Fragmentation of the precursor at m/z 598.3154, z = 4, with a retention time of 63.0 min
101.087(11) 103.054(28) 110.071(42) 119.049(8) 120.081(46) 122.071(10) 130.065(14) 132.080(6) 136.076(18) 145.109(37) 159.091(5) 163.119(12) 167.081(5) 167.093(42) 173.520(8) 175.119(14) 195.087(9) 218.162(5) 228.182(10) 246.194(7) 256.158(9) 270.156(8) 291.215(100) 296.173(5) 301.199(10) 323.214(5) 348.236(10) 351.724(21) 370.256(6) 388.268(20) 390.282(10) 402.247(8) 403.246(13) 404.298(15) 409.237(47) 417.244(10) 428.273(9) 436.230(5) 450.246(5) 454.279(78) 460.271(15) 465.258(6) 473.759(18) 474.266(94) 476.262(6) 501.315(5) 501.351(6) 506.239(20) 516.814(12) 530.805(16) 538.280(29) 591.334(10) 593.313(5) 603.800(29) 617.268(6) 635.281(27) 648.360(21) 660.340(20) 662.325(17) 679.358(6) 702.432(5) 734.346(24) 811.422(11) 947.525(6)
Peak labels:
291.215  y1
454.279  y2
591.334  y3
296.173  y3++
648.360  y4
811.422  y5
702.432  b4
351.724  b4++
409.237  b5++
473.759  b6++
538.280  b7++
603.800  b8++
660.340  b9++
218.162  a1
167.093  int GH-CO
195.087  int GH
370.256  int K(+144.10)P
110.071  immonium H
120.081  immonium F
136.076  immonium Y
145.109  cleaved tag
Best hit: (+144.10)-TK(+144.10)PSDEEMLFIYGHYK(+144.10)
Match probability: 0.99
Modified residues: an iTRAQ 4-plex tag on the N-terminus, an iTRAQ 4-plex tag on K2 and an iTRAQ 4-plex tag on K16; Elemental formula: C102[13C]9H168N23[15N]3O30S; Intensity explained: 52%; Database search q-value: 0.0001; Protein: Acyl-CoA-binding protein (DBI, P07108); Position in protein: 18-33; Organism: Homo sapiens

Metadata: The sample is from Homo sapiens. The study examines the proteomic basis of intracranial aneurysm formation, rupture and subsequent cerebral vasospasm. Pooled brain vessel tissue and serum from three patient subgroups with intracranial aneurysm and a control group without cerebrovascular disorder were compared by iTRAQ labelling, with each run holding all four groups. The sample: material: brain vessel tissue; groups in itraq mix: control and three intracranial aneurysm subgroups (pooled). Digestion enzyme: trypsin. Instrument: LTQ Orbitrap, HCD.